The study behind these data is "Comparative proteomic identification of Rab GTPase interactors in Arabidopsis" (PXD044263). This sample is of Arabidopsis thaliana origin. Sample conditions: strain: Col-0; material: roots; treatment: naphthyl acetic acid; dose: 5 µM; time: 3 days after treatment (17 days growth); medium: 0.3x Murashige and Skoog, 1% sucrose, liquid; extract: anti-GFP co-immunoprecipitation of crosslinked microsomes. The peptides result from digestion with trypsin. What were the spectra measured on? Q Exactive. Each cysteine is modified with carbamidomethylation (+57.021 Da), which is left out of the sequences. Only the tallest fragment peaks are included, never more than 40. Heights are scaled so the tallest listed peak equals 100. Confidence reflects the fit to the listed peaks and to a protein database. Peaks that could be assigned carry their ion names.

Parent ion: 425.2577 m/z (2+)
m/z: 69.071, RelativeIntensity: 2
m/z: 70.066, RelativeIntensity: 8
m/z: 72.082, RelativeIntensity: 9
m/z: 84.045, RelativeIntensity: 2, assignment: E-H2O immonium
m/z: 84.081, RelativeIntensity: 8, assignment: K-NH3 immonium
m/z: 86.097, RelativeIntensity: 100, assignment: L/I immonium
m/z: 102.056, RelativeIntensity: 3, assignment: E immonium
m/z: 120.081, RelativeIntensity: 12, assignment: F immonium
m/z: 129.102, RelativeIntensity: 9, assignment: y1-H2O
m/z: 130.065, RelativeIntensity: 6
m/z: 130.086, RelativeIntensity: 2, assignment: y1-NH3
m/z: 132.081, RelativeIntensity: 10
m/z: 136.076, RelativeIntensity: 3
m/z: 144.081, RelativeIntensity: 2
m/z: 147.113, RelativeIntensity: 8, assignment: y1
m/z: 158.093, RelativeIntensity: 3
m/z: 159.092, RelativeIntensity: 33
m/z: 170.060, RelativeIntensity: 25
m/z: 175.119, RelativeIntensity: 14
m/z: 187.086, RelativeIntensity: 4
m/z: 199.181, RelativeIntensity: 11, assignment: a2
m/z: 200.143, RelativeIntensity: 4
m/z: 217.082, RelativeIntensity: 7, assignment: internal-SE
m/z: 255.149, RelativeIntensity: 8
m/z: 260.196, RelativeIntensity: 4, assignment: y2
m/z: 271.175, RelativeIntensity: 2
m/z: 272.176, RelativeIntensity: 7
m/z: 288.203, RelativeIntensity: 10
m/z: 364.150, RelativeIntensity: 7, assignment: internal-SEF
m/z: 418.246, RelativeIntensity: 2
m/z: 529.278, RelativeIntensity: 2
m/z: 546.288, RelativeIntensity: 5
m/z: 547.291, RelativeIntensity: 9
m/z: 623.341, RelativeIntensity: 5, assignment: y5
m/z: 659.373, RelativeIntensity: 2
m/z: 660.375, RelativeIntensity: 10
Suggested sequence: ILSEFIK, 80%; or LLSEFLK, 10%
Mass alone cannot separate the I and L versions.
Neutral mass: 848.501 Da